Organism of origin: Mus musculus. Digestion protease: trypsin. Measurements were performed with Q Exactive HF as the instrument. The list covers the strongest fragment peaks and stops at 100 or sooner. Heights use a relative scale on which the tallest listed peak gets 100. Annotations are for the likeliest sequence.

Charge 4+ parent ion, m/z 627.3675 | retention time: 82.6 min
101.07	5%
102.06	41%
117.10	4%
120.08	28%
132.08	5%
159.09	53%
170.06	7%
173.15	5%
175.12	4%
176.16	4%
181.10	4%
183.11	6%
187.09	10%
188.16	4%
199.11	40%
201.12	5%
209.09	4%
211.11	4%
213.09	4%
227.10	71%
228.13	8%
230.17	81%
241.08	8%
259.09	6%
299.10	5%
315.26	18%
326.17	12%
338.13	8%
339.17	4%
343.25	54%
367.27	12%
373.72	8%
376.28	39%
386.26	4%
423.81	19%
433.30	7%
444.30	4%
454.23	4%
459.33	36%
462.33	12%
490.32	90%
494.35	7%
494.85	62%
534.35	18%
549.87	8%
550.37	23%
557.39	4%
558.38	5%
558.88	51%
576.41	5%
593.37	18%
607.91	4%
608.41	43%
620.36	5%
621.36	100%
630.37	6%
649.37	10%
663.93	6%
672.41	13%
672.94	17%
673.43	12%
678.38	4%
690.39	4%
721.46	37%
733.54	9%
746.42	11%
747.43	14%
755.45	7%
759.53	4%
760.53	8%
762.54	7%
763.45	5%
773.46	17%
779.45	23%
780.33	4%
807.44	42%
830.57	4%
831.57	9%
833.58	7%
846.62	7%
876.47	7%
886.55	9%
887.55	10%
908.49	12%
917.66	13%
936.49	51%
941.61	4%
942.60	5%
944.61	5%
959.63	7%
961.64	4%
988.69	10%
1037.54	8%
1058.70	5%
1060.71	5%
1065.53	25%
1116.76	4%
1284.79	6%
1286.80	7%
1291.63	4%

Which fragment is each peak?
y1 +K(+229.16) = 376.28, y2 +K(+229.16) = 733.54, y2 2+ = 367.27, y3 +L = 846.62, y3 2+ = 423.81, y4 +A = 917.66, y4 2+ = 459.33, y5 +A = 988.69, y5 2+ = 494.85, y6 +Q = 1116.76, y6 2+ = 558.88, y7 2+ +V = 608.41, y8 2+ +E = 672.94, y9 2+ +P = 721.46, b1 +(+229.16)-L = 343.25, b2 +F = 490.32, b3 +M = 621.36, b4 +W = 807.44, b5 +E = 936.49, b6 +E = 1065.53, b8 +PE = 1291.63, y6-NH3 2+ = 550.37, y8-H2O 2+ = 663.93, a1 = 315.26, a2 = 462.33, a3 = 593.37, a4 = 779.45, a5 = 908.49, a6 = 1037.54, EP-CO internal = 199.11, EP-H2O internal = 209.09, EP internal = 227.10, VQ internal = 228.13, EE-H2O internal = 241.08, EE internal = 259.09, PEV internal = 326.17, PEVQ internal = 454.23, imm. Q = 101.07, imm. E = 102.06, imm. F = 120.08, imm. W = 159.09, cleaved tag = 230.17

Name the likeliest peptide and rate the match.
(+229.16)-LFMWEEPEVQAALK(+229.16)K(+229.16) (99%)

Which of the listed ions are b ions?
b1, b2, b3, b4, b5, b6 and b8.